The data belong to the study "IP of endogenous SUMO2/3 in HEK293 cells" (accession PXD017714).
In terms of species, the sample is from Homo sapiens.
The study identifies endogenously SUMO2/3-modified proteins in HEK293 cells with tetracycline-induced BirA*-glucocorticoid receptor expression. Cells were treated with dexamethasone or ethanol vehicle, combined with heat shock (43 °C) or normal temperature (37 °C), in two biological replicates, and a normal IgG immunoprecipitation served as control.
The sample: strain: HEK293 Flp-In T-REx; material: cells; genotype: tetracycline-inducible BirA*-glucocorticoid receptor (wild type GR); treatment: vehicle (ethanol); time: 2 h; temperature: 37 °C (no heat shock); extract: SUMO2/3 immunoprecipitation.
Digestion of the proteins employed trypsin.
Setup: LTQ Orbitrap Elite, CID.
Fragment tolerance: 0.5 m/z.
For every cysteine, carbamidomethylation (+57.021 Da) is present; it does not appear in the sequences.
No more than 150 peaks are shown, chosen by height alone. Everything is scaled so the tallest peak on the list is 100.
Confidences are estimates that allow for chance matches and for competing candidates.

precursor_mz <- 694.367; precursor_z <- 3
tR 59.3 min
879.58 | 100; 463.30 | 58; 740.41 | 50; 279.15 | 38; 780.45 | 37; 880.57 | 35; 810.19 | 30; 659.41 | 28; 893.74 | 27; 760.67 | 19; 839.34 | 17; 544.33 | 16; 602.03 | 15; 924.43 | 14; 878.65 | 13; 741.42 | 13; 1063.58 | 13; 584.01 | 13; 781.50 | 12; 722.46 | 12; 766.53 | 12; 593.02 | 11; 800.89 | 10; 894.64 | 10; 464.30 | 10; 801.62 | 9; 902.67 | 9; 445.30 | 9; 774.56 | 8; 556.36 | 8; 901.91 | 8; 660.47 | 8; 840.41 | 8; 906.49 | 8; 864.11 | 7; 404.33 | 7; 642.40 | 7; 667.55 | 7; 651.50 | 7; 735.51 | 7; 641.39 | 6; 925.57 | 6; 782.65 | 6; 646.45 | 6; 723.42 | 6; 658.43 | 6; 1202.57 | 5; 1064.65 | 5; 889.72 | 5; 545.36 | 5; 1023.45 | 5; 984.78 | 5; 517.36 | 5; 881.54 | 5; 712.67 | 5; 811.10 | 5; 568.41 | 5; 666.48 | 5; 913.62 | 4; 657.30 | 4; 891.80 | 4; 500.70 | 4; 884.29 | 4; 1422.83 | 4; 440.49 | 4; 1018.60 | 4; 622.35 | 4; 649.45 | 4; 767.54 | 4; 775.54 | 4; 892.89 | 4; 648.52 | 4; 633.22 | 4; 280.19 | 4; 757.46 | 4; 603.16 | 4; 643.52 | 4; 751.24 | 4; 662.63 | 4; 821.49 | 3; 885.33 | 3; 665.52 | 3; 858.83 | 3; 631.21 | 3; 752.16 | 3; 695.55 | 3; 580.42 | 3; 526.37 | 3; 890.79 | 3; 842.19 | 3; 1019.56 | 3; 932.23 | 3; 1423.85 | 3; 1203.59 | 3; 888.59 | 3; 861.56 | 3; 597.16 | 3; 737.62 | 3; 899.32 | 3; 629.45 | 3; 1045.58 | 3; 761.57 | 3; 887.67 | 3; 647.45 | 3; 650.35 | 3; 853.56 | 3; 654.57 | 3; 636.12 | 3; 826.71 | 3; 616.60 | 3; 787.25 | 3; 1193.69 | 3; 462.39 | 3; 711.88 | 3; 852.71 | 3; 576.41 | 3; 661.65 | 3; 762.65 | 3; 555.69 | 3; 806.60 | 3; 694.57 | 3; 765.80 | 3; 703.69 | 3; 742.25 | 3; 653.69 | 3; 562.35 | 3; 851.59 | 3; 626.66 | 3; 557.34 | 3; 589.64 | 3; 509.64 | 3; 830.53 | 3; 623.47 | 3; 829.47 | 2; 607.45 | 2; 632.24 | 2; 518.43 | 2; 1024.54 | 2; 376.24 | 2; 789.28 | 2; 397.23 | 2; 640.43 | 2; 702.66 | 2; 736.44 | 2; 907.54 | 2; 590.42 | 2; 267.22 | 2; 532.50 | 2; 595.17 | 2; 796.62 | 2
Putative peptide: IPLDELVVPSPDFPVPSPY (0.90)
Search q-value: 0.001 | Protein's organism: Homo sapiens | Measured neutral mass: 2080.079 Da | Peptide ends: one end was not made by the enzyme
Ions assigned:
* 279.15 = y2
* 445.30 = y4-H2O
* 463.30 = y4
* 464.30 = y4 isotope
* 544.33 = y5-H2O
* 545.36 = y5-H2O isotope
* 562.35 = y5
* 568.41 = b5
* 641.39 = y6-H2O
* 659.41 = y6
* 660.47 = y6 isotope
* 760.67 = b14++
* 780.45 = b7
* 781.50 = b7 isotope
* 800.89 = b15-H2O++
* 810.19 = b15++
* 861.56 = b8-H2O
* 879.58 = b8
* 880.57 = b8 isotope
* 901.91 = b17++
* 1018.60 = y9
* 1019.56 = y9 isotope
* 1063.58 = b10
* 1064.65 = b10 isotope
* 1202.57 = y11
* 1203.59 = y11 isotope
* 1422.83 = b13
* 1423.85 = b13 isotope